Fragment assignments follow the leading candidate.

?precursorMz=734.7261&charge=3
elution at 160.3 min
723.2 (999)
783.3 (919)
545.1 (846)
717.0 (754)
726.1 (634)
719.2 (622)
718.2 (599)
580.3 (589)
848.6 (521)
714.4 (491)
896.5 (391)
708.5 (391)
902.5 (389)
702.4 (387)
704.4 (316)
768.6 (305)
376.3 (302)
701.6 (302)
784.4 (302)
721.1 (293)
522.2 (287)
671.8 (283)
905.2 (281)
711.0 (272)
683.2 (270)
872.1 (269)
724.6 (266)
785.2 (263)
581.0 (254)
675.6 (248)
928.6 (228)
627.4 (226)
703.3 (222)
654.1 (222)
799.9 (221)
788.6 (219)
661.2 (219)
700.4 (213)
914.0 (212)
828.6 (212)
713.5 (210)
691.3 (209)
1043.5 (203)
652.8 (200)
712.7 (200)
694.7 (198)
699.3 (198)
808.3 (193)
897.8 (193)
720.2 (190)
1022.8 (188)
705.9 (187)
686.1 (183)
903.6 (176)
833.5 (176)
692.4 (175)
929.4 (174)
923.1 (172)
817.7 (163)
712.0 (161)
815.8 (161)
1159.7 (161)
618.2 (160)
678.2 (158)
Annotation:
* 627.4 = y_5
* 726.1 = y_6 +V
* 783.3 = y_7 +G
* 896.5 = y_8 +I
* 1043.5 = y_9 +F
* 522.2 = y_9++
* 618.2 = b_4
* 902.5 = b_7 +GLN
* 1159.7 = b_9 +WA
* 580.3 = b_9++
* 654.1 = b_10++ +F
* 701.6 = b_11-H2O++
* 788.6 = b_13++ or b_6
* 784.4 = y_7 13C
* 903.6 = b_7 13C
What it could be: {"(tmt)-AFLGGLNWAFIGVDEAHR": "99%"}
Modified residues: a TMT 6/10/11-plex tag on the N-terminus
Elemental formula: C100[13C]4H153N26[15N]O26
Calculated monoisotopic mass: 2201.1585 Da
Error: -0.9 ppm
Bond coverage: 7 of 17
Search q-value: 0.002
Protein: Chromodomain-helicase-DNA-binding protein 1 (CHD1, O14646)
Protein's organism: Homo sapiens

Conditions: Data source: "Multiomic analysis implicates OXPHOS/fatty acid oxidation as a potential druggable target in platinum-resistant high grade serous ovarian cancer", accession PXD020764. The material is from Homo sapiens. The digest was prepared with trypsin. Which instrument and fragmentation? Orbitrap Fusion and CID. Expect fragment mass errors of up to 0.5 m/z.